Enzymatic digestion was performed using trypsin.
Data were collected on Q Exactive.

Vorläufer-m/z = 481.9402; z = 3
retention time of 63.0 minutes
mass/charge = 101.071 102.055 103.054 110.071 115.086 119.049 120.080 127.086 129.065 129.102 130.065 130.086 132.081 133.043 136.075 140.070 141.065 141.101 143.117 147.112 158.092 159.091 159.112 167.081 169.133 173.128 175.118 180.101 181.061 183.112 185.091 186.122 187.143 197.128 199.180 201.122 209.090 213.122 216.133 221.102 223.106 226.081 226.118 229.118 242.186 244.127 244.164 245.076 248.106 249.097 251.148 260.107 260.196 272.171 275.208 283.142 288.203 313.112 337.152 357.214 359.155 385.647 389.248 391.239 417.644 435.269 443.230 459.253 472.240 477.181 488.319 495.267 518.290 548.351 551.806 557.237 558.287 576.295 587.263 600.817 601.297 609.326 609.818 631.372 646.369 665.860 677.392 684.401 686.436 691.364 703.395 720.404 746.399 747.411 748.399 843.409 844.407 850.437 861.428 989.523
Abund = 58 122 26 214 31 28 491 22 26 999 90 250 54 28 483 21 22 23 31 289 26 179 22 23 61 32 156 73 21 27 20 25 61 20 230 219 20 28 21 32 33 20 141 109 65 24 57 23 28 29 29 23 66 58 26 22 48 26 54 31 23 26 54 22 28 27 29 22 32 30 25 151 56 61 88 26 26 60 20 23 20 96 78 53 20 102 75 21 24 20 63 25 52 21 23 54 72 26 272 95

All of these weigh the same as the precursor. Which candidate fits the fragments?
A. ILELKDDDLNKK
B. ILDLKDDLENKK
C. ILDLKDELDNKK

Candidate B, ILDLKDDLENKK.

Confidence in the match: very high
Explained peaks:
102.055,immonium E
129.102,y1-H2O
130.086,y1-NH3
147.112,y1
199.180,a2
275.208,y2
357.214,int(DLK)
359.155,int(KDD)
389.248,y3
472.240,int(DLKD)
495.267,y8++
518.290,y4
551.806,y9++
576.295,b10-H2O++
609.326,y10++
631.372,y5
665.860,y11++
746.399,y6
843.409,y7-H2O
844.407,y7-NH3
861.428,y7
989.523,y8